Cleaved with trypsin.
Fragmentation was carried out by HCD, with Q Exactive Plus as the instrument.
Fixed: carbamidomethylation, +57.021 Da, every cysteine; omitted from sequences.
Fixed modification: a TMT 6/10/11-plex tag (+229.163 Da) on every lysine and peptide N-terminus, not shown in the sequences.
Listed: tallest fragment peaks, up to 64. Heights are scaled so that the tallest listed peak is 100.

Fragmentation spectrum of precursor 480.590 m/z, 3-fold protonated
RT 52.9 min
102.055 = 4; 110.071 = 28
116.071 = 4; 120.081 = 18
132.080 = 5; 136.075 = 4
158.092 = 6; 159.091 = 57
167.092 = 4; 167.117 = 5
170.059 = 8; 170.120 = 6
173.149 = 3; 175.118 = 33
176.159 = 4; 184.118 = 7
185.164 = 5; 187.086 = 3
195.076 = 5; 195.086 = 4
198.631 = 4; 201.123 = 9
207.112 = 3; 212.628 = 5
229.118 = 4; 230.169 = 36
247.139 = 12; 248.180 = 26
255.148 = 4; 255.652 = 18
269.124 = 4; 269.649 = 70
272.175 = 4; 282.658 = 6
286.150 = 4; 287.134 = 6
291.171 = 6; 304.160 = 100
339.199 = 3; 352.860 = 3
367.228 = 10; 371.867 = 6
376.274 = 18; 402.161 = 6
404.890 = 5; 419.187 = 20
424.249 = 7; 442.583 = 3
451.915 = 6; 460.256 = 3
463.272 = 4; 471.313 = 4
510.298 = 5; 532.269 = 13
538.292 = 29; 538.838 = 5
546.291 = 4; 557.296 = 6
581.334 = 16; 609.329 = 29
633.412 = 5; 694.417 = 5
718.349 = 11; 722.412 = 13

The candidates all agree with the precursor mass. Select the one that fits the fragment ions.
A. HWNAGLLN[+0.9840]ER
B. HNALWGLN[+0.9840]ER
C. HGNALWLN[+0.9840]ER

C, i.e. HGNALWLN[+0.9840]ER.

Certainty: confident
Fragment annotation:
ion	m/z
imm(E)	102.055
imm(H)	110.071
y1-NH3	158.092
imm(W)	159.091
y1	175.118
b1(2+)	184.118
internal LN[+0.9840]-CO	201.123
b2(2+)	212.628
internal LN[+0.9840]	229.118
cleaved tag	230.169
b3(2+)	269.649
y2-H2O	286.150
y2-NH3	287.134
y2	304.160
b1	367.228
y3-NH3	402.161
y3	419.187
b2	424.249
a3	510.298
y4	532.269
b3	538.292
a4	581.334
b4	609.329
a5	694.417
y5	718.349
b5	722.412